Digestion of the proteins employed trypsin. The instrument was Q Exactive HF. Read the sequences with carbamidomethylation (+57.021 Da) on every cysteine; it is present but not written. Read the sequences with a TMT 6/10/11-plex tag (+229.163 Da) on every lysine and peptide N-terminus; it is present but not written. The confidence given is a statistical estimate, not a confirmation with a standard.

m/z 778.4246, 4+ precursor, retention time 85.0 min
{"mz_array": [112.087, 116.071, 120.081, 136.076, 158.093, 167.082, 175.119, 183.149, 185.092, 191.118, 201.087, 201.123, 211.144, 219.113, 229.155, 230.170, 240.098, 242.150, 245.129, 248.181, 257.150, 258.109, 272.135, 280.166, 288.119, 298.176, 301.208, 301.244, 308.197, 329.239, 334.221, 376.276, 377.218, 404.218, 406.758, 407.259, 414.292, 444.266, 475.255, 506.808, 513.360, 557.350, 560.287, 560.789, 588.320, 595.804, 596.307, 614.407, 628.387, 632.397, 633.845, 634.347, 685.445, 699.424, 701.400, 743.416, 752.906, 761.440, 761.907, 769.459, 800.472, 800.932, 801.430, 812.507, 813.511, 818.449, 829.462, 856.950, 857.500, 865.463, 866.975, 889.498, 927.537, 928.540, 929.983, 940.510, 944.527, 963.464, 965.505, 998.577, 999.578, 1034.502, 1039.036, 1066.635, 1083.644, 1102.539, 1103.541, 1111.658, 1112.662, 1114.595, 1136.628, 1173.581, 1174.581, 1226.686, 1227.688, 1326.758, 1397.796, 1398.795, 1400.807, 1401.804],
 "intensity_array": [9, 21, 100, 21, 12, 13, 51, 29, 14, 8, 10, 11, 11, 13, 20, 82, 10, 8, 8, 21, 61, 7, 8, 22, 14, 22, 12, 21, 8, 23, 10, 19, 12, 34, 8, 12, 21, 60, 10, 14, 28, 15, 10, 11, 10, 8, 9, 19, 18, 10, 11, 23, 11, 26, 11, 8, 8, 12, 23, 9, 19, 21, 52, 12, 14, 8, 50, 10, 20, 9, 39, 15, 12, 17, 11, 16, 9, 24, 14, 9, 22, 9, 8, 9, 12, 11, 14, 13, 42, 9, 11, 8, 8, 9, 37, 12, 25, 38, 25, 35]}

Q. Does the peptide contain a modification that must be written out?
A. No, nothing to report.

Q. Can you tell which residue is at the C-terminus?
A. Arginine, R.

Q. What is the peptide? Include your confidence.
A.
* ALVTADGSSTVFPISEAVAEEFQKR: 99%

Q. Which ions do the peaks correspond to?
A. 175.119 -> y1+, 1136.628 -> y7+, 761.907 -> y11++, 818.449 -> y12++, 866.975 -> y13++, 940.510 -> y14++, 301.208 -> b1+, 414.292 -> b2+, 513.360 -> b3+, 614.407 -> b4+, 685.445 -> b5+, 800.472 -> b6+, 857.500 -> b7+, 944.527 -> b8+, 158.093 -> y1-NH3+, 752.906 -> y11-H2O++, 1114.595 -> b10-H2O+, 242.150 -> int. AVA, 280.166 -> int. PIS-H2O, 288.119 -> int. TAD, 298.176 -> int. PIS, 112.087 -> immonium R-NH3, 120.081 -> immonium F, 230.170 -> whole tag
Likely co-fragmented peptide: VDLAAIQAAIAGGR/2 at m/z 777.96, with 444.266 -> b2+, 557.350 -> b3+, 628.387 -> b4+, 699.424 -> b5+, 743.416 -> y8+, 812.507 -> b6+, 927.537 -> y10+, 998.577 -> y11+, 1111.658 -> y12+, 1226.686 -> y13+